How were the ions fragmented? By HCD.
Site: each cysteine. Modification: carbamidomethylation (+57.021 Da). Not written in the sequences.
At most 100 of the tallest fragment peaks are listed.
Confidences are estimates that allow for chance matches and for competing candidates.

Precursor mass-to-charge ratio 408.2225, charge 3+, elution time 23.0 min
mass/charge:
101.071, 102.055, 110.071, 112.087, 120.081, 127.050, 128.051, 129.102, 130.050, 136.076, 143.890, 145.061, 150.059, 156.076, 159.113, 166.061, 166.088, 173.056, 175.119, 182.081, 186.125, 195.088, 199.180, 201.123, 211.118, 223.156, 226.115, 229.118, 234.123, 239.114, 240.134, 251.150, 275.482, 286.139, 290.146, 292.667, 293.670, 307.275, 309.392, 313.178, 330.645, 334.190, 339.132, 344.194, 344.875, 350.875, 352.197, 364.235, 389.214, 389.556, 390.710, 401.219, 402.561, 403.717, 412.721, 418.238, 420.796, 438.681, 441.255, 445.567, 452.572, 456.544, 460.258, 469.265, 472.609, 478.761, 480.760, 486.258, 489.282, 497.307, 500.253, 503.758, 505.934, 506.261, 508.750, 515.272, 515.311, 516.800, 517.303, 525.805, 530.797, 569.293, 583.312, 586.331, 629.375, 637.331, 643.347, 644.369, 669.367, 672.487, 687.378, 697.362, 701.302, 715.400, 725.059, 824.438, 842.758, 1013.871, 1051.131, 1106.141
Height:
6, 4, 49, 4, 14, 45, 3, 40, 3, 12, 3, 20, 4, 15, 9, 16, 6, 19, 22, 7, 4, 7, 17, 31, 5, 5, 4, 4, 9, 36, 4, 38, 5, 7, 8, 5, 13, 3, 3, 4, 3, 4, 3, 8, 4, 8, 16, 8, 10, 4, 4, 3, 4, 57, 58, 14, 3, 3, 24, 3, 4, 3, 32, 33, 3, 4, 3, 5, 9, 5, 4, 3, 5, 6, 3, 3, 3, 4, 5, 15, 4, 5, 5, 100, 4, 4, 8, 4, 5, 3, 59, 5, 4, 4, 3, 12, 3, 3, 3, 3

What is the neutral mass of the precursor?
(m/z − 1.00728) × 3 = 1221.646 Da.

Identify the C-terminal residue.
It is arginine (R).

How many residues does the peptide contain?
It has 11 residues.

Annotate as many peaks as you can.
175.119 is y1 | 290.146 is y2 | 418.238 is y3 | 489.282 is y4 | 586.331 is y5 | 293.670 is y5^2 | 687.378 is y6 | 344.194 is y6^2 | 824.438 is y7 | 412.721 is y7^2 | 469.265 is y8^2 | 313.178 is y8^3 | 525.805 is y9^2 | 350.875 is y9^3 | 583.312 is y10^2 | 389.214 is y10^3 | 173.056 is b2 | 286.139 is b3 | 637.331 is b6 | 401.219 is y3-NH3 | 669.367 is y6-H2O | 403.717 is y7-H2O^2 | 460.258 is y8-H2O^2 | 516.800 is y9-H2O^2 | 145.061 is a2 | 201.123 is int(DI-CO) | 211.118 is int(HT-CO) | 223.156 is int(IH-CO) | 229.118 is int(DI) | 239.114 is int(HT) | 251.150 is int(IH) | 334.190 is int(IHT-H2O) | 352.197 is int(IHT) | 364.235 is int(IIH) | 110.071 is imm(H) | 112.087 is imm(R-NH3) | 517.303 is y9-H2O^2+i

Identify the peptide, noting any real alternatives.
GDIIHTPAKDR
Est. probability: 0.99